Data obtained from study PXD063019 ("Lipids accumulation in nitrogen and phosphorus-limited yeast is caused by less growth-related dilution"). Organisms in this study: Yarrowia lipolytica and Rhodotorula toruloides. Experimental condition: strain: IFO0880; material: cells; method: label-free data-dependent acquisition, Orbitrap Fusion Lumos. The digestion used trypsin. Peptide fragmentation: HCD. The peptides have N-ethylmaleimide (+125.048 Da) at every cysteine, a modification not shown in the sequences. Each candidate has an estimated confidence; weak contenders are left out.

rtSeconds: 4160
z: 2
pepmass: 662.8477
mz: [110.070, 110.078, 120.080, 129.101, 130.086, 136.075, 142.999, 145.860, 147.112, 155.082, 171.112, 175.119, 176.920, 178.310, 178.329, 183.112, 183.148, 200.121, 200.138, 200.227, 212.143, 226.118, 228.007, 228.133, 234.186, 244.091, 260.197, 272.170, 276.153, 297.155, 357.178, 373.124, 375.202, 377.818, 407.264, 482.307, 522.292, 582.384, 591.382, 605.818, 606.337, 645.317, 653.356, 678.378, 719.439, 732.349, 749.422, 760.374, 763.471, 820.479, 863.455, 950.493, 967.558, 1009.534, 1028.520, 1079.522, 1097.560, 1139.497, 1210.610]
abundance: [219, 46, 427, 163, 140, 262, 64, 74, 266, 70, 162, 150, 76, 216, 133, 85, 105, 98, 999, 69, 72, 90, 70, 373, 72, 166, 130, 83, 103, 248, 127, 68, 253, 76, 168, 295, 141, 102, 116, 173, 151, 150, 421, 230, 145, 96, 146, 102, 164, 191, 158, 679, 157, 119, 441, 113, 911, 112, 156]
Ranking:
- NLFSNAGVFVEK [0.99]
Modifications: none; Molecular formula: C61H93N15O18; Calculated monoisotopic mass: 1323.6823 Da; Mass error: -1.1 ppm; Explained intensity: 45%; Bond coverage: 9 of 11; Order not fixed by the main ion series: G7-V8, F9-V10
Peak annotations:
a2	200.138
y10	1097.560
y9	950.493
Imm-F	120.080
b2	228.133
y1	147.112
b3	375.202
y6	678.378
y11²⁺	605.818
y1-H2O	129.101
y8	863.455
y7	749.422
y4	522.292
y1-NH3	130.086
y2	276.153